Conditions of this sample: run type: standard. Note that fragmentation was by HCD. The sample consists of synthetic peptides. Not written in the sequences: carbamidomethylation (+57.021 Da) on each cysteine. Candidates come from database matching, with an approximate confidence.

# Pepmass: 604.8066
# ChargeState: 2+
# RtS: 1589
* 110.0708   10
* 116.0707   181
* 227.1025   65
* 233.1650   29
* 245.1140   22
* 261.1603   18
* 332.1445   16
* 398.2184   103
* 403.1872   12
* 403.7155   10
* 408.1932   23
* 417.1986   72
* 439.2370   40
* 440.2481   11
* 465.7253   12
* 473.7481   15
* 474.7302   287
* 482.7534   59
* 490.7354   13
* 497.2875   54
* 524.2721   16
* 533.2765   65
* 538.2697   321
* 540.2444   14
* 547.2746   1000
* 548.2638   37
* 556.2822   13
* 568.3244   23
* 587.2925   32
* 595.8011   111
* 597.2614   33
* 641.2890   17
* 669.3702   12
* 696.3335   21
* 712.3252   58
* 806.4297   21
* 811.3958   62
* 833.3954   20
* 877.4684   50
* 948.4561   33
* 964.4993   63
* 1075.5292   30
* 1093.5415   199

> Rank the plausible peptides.
1. LFHVATHASEP | near certain

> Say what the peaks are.
110.07 (H immonium) | 116.07 (y1) | 227.10 (y2-H2O) | 233.17 (a2) | 245.11 (y2) | 261.16 (b2) | 332.14 (y3) | 398.22 (b3) | 403.72 (b7(2+)) | 439.24 (b8(2+)) | 465.73 (y9-H2O(2+)) | 473.75 (b9-H2O(2+)) | 474.73 (y9(2+)) | 482.75 (b9(2+)) | 497.29 (b4) | 538.27 (b10-H2O(2+)) | 540.24 (y5) | 547.27 (b10(2+)) | 548.26 (y10(2+)) | 568.32 (b5) | 595.80 (precursor-H2O(2+)) | 641.29 (y6) | 669.37 (b6) | 712.33 (y7) | 806.43 (b7) | 811.40 (y8) | 877.47 (b8) | 948.46 (y9) | 964.50 (b9) | 1075.53 (b10-H2O) | 1093.54 (b10)

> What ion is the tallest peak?
The peak at m/z 547.2746 comes from b10(2+), that is, the first 10 residues (LFHVATHASE), charge 2+.